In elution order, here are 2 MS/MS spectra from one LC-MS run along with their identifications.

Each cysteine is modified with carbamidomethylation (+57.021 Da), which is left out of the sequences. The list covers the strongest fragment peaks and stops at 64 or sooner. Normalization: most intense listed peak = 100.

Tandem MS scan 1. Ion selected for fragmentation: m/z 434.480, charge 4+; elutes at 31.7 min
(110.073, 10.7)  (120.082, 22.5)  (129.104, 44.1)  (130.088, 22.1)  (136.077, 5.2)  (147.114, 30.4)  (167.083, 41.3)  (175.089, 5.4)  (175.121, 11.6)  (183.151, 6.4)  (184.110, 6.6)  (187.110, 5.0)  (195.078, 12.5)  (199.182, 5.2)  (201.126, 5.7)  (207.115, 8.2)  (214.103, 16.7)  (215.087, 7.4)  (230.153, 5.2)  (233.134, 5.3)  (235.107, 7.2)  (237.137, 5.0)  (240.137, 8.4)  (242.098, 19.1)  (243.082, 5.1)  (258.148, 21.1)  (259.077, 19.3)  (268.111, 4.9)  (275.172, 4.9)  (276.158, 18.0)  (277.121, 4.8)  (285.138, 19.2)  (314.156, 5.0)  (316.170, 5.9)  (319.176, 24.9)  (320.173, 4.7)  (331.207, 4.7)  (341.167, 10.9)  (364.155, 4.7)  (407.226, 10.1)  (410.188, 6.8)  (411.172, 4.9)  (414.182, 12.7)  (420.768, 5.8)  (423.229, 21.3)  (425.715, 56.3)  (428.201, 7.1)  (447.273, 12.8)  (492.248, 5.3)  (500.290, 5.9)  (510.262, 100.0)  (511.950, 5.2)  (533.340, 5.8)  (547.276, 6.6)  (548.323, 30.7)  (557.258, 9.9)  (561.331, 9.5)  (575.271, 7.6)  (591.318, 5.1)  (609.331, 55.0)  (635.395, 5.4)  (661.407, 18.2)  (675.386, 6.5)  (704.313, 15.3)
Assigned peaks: y1 +R 175.121, y3 +SG 319.176, y4 +K 447.273, y5 +T 548.323, y6 +I 661.407, y6^2 331.207, b2 +FH 285.138, b3 +E 414.182, Imm-H 110.073, Imm-F 120.082
Best candidate: FHELGTEM[Oxidation]IITKSGR, firm
Theoretical neutral mass: 1733.8771 Da

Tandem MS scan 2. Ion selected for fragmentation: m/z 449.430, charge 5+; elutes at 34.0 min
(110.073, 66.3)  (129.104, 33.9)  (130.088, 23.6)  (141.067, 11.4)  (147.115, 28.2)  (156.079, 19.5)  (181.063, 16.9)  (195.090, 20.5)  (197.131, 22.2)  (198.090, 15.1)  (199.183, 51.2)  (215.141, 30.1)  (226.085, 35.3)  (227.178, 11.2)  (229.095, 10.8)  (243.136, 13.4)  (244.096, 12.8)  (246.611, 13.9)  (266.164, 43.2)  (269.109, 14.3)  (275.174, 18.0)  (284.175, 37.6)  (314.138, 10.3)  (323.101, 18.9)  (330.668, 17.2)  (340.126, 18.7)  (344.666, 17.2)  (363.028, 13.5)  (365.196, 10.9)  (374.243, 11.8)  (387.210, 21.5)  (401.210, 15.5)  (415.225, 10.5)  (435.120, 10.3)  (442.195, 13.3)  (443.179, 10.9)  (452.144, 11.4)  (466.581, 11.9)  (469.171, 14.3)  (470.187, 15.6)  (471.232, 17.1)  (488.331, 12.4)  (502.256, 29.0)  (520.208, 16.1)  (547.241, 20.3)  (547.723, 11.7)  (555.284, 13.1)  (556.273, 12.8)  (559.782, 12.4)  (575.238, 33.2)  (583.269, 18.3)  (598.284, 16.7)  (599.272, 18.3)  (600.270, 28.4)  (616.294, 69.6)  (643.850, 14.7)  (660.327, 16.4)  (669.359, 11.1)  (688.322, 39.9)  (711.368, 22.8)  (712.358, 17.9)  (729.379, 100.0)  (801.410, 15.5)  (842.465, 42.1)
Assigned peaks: y1 +K 147.115, y2 +H 284.175, y5 +NSM 616.294, y6 +L 729.379, y6^2 365.196, y7 +I 842.465, y1-H2O 129.104, y1-NH3 130.088, y2-H2O 266.164, y5-H2O 598.284, y5-NH3 599.272, y6-H2O 711.368, y6-NH3 712.358, int(NSMH) 470.187, Imm-H 110.073
Best candidate: [Acetyl]-LTNNHLDPFGHIILNSMHK, good
Theoretical neutral mass: 2242.1317 Da

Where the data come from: The analysed material came from Homo sapiens. Protease used: trypsin. Fragmented by HCD.